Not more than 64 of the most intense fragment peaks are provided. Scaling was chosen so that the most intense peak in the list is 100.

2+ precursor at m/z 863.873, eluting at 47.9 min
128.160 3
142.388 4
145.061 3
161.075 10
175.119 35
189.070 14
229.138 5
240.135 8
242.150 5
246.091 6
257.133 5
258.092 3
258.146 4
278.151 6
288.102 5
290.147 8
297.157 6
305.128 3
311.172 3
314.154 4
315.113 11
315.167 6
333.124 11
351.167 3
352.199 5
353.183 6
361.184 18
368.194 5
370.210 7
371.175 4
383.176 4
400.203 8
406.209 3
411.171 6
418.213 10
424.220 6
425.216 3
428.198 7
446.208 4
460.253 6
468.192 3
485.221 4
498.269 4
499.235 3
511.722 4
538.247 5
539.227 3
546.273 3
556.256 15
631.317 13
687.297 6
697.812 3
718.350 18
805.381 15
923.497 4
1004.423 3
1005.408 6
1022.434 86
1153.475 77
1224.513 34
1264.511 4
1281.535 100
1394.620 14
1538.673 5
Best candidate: GMGSLGAMC[+57.0215]GSSGNVADR 0.99
PTMs: carbamidomethylation on C9; Matched intensity: 82%; Bonds covered: 14 of 17; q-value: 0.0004; Order not fixed by the main ion series: G1-M2, C9-G10, G13-N14
Interpreted peaks:
internal GS	145.061
a2	161.075
y1	175.119
b2	189.070
internal GSL-H2O	240.135
internal LGA	242.150
b3	246.091
internal GSL	258.146
y2	290.147
a4	305.128
b4-H2O	315.113
internal GSLG	315.167
b4	333.124
y3	361.184
a5	418.213
b5-H2O	428.198
b5	446.208
y4	460.253
b6-H2O	485.221
y10^2	511.722
b7-H2O	556.256
y6	631.317
b8-H2O	687.297
y14^2	697.812
y7	718.350
y8	805.381
y10-H2O	1004.423
y10-NH3	1005.408
y10	1022.434
y11	1153.475
y12	1224.513
y13-NH3	1264.511
y13	1281.535
y14	1394.620
y16	1538.673

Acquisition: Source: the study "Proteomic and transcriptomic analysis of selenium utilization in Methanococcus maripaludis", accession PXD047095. Sample organism: Methanococcus maripaludis. Sample details: strain: JJ (DSM 2067); genome: CP026606; material: cells; medium: McSe medium. Digest: trypsin. Peptides were fragmented with HCD and the spectra were recorded on Q Exactive.